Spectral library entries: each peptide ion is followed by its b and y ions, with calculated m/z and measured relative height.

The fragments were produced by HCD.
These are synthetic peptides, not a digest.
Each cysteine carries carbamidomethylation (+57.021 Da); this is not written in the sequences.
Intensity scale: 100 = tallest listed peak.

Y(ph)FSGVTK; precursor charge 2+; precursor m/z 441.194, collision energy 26
147.113	13	y(1)+
248.160	27	y(2)+
319.679	1	y(6)++
347.229	3	y(3)+
391.105	13	b(2)+
404.250	17	y(4)+
478.137	5	b(3)+
491.282	100	y(5)+
535.159	1	b(4)+
634.227	1	b(5)+
638.351	18	y(6)+
735.275	2	b(6)+

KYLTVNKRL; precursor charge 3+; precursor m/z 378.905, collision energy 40
132.102	2	y(1)+
265.674	5	y(4)++
288.203	35	y(2)+
292.166	12	b(2)+
315.208	7	y(5)++
365.732	12	y(6)++
405.250	16	b(3)+
416.298	56	y(3)+
422.274	2	y(7)++
506.297	9	b(4)+
530.341	100	y(4)+
629.409	33	y(5)+
730.457	63	y(6)+
843.541	9	y(7)+

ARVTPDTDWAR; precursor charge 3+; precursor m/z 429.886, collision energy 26
175.119	16	y(1)+
214.634	6	b(4)++
216.621	6	y(3)++
228.146	8	b(2)+
246.156	31	y(2)+
263.161	6	b(5)++
274.135	3	y(4)++
320.674	6	b(6)++
324.659	7	y(5)++
327.214	5	b(3)+
371.198	12	b(7)++
428.262	100	b(4)+
430.698	12	y(7)++
432.235	90	y(3)+
547.262	57	y(4)+
640.341	52	b(6)+
648.310	47	y(5)+
741.389	6	b(7)+
763.337	15	y(6)+
856.416	14	b(8)+

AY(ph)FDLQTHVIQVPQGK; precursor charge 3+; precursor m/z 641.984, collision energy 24
147.113	2	y(1)+
204.134	4	y(2)+
315.074	52	b(2)+
429.246	21	y(4)+
462.142	7	b(3)+
503.296	6	y(9)++
528.314	5	y(5)+
528.713	16	b(8)++
553.819	12	y(10)++
577.169	10	b(4)+
578.247	17	b(9)++
617.849	13	y(11)++
634.789	5	b(10)++
656.373	12	y(6)+
674.391	22	y(12)++
690.253	4	b(5)+
698.818	10	b(11)++
731.904	31	y(13)++
748.353	1	b(12)++
769.457	17	y(7)+
805.438	100	y(14)++
818.312	3	b(6)+
868.525	8	y(8)+
919.360	1	b(7)+
926.953	18	y(15)++
1005.584	1	y(9)+
1056.419	1	b(8)+
1106.632	1	y(10)+
1155.487	1	b(9)+
1268.571	1	b(10)+

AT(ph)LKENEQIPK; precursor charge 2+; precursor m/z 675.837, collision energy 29
147.113	7	y(1)+
244.166	100	y(2)+
357.250	5	y(3)+
485.308	4	y(4)+
493.269	7	y(8)++
549.811	16	y(9)++
728.394	10	y(6)+
857.436	24	y(7)+
985.531	18	y(8)+
994.424	2	b(8)+

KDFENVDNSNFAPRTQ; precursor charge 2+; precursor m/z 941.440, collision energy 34
147.076	22	y(1)+
244.129	80	b(2)+
391.198	11	b(3)+
501.278	99	y(4)+
520.240	21	b(4)+
572.315	46	y(5)+
719.383	15	y(6)+
733.352	13	b(6)+
833.426	28	y(7)+
848.378	16	b(7)+
920.458	44	y(8)+
1034.501	78	y(9)+
1149.528	100	y(10)+
1248.597	26	y(11)+
1362.640	34	y(12)+

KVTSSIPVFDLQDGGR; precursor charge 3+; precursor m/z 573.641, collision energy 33
175.119	15	y(1)+
228.171	2	b(2)+
232.140	3	y(2)+
266.627	3	y(5)++
289.162	54	y(3)+
308.687	1	b(6)++
323.169	5	y(6)++
329.218	3	b(3)+
357.213	15	b(7)++
404.189	41	y(4)+
406.747	1	b(8)++
416.250	3	b(4)+
454.217	4	y(8)++
503.282	14	b(5)+
532.247	54	y(5)+
552.278	11	y(10)++
616.366	100	b(6)+
645.331	43	y(6)+
713.419	3	b(7)+
760.358	43	y(7)+
795.910	2	y(15)++
812.488	20	b(8)+
907.427	50	y(8)+
959.556	1	b(9)+
1006.495	7	y(9)+
1074.583	8	b(10)+
1103.548	5	y(10)+

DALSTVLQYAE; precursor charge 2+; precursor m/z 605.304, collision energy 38
148.060	100	y(1)+
187.071	39	b(2)+
219.098	53	y(2)+
300.155	37	b(3)+
382.161	10	y(3)+
387.187	8	b(4)+
488.235	5	b(5)+
587.304	11	b(6)+
700.388	3	b(7)+

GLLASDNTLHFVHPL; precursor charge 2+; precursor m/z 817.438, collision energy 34
171.113	28	b(2)+
229.155	100	y(2)+
284.197	45	b(3)+
355.234	6	b(4)+
366.214	17	y(3)+
442.266	1	b(5)+
465.282	4	y(4)+
539.296	2	y(9)++
596.809	2	y(10)++
612.350	9	y(5)+
640.325	7	y(11)++
675.844	7	y(12)++
703.365	1	b(13)++
732.386	4	y(13)++
749.409	14	y(6)+
772.384	2	b(8)+
862.493	4	y(7)+
885.468	1	b(9)+
963.541	2	y(8)+
1022.527	6	b(10)+
1077.584	5	y(9)+
1169.595	8	b(11)+
1192.611	5	y(10)+
1268.663	10	b(12)+
1279.643	11	y(11)+
1350.680	11	y(12)+
1405.722	6	b(13)+
1463.764	2	y(13)+

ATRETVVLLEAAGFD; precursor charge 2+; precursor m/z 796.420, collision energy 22
134.045	3	y(1)+
281.113	45	y(2)+
338.135	26	y(3)+
409.172	35	y(4)+
435.756	4	b(8)++
480.209	32	y(5)+
492.298	16	b(9)++
556.819	62	b(10)++
559.283	3	b(5)+
592.338	96	b(11)++
609.251	36	y(6)+
627.856	66	b(12)++
656.367	100	b(13)++
658.352	22	b(6)+
722.336	18	y(7)+
729.901	28	b(14)++
757.420	38	b(7)+
835.420	20	y(8)+
870.504	35	b(8)+
934.488	8	y(9)+
983.588	47	b(9)+
1112.631	36	b(10)+
1183.668	32	b(11)+
1254.705	32	b(12)+
1311.727	31	b(13)+

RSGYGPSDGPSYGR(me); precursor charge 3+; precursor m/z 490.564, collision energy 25
189.135	2	y(1)+
246.156	14	y(2)+
261.127	4	b(5)++
297.156	55	y(5)++
301.162	3	b(3)+
309.653	6	b(6)++
325.666	14	y(6)++
353.169	7	b(7)++
383.180	2	y(7)++
409.219	21	y(3)+
410.683	3	b(8)++
439.194	6	b(9)++
464.225	24	b(4)+
475.222	8	y(9)++
496.251	38	y(4)+
503.733	2	y(10)++
521.247	100	b(5)+
593.304	51	y(5)+
650.326	30	y(6)+
705.331	16	b(7)+
765.353	17	y(7)+
820.358	24	b(8)+
852.385	12	y(8)+
877.380	25	b(9)+

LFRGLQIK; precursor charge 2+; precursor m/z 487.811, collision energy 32
147.113	44	y(1)+
260.197	21	y(2)+
261.160	2	b(2)+
294.187	2	b(5)++
358.216	12	b(6)++
388.255	2	y(3)+
417.261	4	b(3)+
431.269	5	y(7)++
474.282	2	b(4)+
558.361	5	y(5)+
587.366	17	b(5)+
714.462	4	y(6)+
715.425	100	b(6)+
828.509	29	b(7)+
861.531	5	y(7)+

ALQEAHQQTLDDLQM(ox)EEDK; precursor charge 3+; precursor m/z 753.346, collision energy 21
147.113	9	y(1)+
185.128	49	b(2)+
262.140	26	y(2)+
313.187	19	b(3)+
391.182	14	y(3)+
398.163	12	y(6)++
442.230	9	b(4)+
453.725	16	b(8)++
454.705	14	y(7)++
504.249	70	b(9)++
512.219	12	y(8)++
513.267	2	b(5)+
520.225	21	y(4)+
560.791	28	b(10)++
569.732	16	y(9)++
618.304	40	b(11)++
626.274	19	y(10)++
650.326	5	b(6)+
667.260	47	y(5)+
675.818	79	b(12)++
732.360	42	b(13)++
795.319	77	y(6)+
804.857	5	y(13)++
869.907	16	b(15)++
873.386	12	y(14)++
906.443	21	b(8)+
908.403	26	y(7)+
908.905	19	y(15)++
934.428	9	b(16)++
973.426	53	y(16)++
998.949	12	b(17)++
1007.490	33	b(9)+
1023.430	37	y(8)+
1037.455	95	y(17)++
1056.463	9	b(18)++
1138.457	100	y(9)+
1235.601	7	b(11)+
1251.541	21	y(10)+
1350.628	12	b(12)+
1352.589	12	y(11)+
1463.713	5	b(13)+